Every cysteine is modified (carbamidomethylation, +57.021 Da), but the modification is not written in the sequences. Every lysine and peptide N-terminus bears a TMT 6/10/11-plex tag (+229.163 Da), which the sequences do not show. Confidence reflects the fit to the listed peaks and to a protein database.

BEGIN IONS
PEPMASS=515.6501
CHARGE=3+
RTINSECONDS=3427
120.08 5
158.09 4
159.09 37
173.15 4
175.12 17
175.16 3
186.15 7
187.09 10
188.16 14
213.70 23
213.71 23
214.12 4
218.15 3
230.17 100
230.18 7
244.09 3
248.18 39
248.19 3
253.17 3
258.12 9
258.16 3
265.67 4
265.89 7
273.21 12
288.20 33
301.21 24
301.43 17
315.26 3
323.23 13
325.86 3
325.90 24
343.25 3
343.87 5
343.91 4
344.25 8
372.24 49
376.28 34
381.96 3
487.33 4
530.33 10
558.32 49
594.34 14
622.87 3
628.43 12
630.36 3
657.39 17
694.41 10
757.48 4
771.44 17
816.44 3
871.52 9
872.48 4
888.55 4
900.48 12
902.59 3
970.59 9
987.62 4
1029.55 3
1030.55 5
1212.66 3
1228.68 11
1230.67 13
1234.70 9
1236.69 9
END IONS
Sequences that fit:
#1 AAWVNEIRK, probability 99%
Mods: only the fixed ones
Elemental formula: C65[13C]8H119N17[15N]2O17
Mass error: +2.9 ppm
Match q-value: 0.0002
Source protein: Guanine nucleotide exchange factor DBS (Mcf2l, Q64096)
Residues: 935-943
Taxon: Mus musculus
Observed mass: 1543.928 Da
Fragment matches: 159.09 is Imm-W; 214.12 is int. VN; 230.17 is intact tag; 244.09 is int. NE; 258.12 is int. AW; 273.21 is a1+; 301.21 is b1+; 323.23 is y3++; 344.25 is a2+; 372.24 is b2+; 376.28 is y1+; 530.33 is a3+; 558.32 is b3+; 622.87 is y8++; 628.43 is y3-NH3+; 657.39 is b4+; 757.48 is y4-NH3+; 771.44 is b5+; 871.52 is y5-NH3+; 872.48 is a6+; 888.55 is y5+; 900.48 is b6+; 970.59 is y6-NH3+; 987.62 is y6+

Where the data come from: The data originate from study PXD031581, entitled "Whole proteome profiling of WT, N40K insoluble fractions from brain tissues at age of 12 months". organism=Mus musculus. Recorded for this sample: run type: fraction series; material: hippocampus; time: 12 months of age; extract: RIPA-insoluble fraction (8 M urea, 2% SDS); tmt mix: wild type and N40K transgenic; fraction: 25. Proteolysis was carried out with trypsin. The fragmentation method was HCD, and the measurements were made on Q Exactive HF.